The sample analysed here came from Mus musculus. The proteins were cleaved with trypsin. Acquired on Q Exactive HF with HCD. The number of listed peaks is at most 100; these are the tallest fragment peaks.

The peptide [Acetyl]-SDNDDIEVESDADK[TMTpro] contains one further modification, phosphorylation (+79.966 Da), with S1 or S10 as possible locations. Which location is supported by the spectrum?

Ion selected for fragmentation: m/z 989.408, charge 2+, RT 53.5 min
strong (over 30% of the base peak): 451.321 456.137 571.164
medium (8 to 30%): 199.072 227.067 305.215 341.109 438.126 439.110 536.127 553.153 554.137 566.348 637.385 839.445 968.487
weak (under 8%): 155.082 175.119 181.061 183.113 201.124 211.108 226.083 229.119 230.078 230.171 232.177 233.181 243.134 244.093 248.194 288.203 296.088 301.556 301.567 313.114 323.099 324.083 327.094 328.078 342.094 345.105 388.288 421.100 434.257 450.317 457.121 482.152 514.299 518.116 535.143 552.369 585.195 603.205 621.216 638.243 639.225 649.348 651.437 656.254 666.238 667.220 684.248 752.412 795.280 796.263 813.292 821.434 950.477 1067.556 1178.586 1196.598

The assignment to S1 agrees with y5 at 839.445, y6 at 968.487 and y7 at 1067.556, while the assignment to S10 does not. The peptide is [Acetyl]-S[Phospho]DNDDIEVESDADK[TMTpro]; the site is S1.

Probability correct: 0.99
Labelled peaks:
- y1 +K[TMTpro], 451.321
- y2 +D, 566.348
- y3 +A, 637.385
- y4 +D, 752.412
- y5 +S, 839.445
- y6 +E, 968.487
- y7 +V, 1067.556
- y8 +E, 1196.598
- y5-H2O, 821.434
- y6-H2O, 950.477
- y8-H2O, 1178.586
- b2-H3PO4, 227.067
- b3-H3PO4, 341.109
- b4-H3PO4, 456.137
- b5-H3PO4, 571.164
- b6-H3PO4, 684.248
- b7-H3PO4, 813.292
- internal DI-CO, 201.124
- internal DI, 229.119
- internal DN, 230.078
- internal IE, 243.134
- internal DND, 345.105
- intact tag, 305.215